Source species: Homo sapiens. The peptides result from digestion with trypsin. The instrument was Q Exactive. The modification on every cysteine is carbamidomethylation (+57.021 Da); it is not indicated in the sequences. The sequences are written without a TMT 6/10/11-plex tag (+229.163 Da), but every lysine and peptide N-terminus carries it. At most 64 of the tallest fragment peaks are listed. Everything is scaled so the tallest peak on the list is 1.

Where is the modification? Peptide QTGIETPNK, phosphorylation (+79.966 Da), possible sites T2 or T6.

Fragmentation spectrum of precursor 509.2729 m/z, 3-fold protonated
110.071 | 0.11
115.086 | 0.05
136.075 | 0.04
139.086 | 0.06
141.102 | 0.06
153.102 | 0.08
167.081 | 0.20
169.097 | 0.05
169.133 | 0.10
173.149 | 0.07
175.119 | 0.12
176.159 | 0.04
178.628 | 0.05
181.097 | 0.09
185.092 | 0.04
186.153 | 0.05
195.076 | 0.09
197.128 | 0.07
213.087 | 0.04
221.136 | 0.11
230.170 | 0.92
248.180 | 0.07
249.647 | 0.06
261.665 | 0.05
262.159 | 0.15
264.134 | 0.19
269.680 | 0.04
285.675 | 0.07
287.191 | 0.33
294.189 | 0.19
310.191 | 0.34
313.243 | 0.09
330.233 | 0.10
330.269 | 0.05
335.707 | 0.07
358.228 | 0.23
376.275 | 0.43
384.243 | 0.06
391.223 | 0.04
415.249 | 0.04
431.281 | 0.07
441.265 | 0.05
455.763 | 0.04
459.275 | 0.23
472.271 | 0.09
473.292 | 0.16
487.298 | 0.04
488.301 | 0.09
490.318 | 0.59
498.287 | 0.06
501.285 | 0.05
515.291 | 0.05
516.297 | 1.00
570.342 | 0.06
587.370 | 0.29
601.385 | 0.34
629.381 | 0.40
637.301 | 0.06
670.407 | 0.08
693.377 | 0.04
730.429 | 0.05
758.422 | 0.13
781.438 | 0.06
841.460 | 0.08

The peptide is QTGIET(ph)PNK; the site is T6. On the basis of b2 at 459.275, b3 at 516.297 and b4 at 629.381, the site that fits is T6, not T2.

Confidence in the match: 99%
Peak annotations: y1 +K 376.275 | y2 +N 490.318 | y3 +P 587.370 | y3++ 294.189 | b1 +Q 358.228 | b2 +T 459.275 | b3 +G 516.297 | b4 +I 629.381 | b5 +E 758.422 | y2-NH3 473.292 | y3-NH3 570.342 | y3-NH3++ 285.675 | y4-H3PO4 670.407 | y4-H3PO4++ 335.707 | b2-H2O 441.265 | b3-H2O 498.287 | b6-H3PO4 841.460 | a1 330.233 | a2 431.281 | a3 488.301 | a4 601.385 | a5 730.429 | tag ion 230.170